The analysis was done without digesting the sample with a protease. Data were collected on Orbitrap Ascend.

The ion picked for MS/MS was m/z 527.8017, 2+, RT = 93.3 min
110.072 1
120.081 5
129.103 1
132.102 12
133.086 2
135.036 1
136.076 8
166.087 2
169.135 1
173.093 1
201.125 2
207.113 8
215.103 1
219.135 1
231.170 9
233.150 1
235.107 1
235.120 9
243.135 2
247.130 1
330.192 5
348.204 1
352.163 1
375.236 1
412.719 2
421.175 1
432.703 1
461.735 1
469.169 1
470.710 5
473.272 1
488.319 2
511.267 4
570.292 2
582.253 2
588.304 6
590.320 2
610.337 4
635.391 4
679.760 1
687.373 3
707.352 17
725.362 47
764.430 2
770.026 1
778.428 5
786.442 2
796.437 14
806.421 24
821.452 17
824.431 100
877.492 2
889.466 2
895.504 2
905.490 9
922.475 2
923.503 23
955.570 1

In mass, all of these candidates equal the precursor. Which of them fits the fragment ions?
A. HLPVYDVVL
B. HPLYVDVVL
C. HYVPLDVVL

HPLYVDVVL, candidate B. Per candidate, the matched b and y ions number 8 for A, 10 for B and 7 for C.

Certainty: almost certain
Marked peaks:
m/z 824.431: b7
m/z 725.362: b6
m/z 806.421: b7-H2O
m/z 923.503: b8
m/z 707.352: b6-H2O
m/z 796.437: a7
m/z 132.102: y1
m/z 231.170: y2
m/z 905.490: b8-H2O
m/z 235.120: b2
m/z 136.076: immonium Y
m/z 588.304: int(PLYVD)
m/z 330.192: b3-H2O
m/z 511.267: b4
m/z 610.337: b5
m/z 687.373: int(PLYVDV)
m/z 412.719: b7^2
m/z 895.504: a8
m/z 348.204: b3
m/z 215.103: int(VD)
m/z 110.072: immonium H
m/z 247.130: b4-H2O^2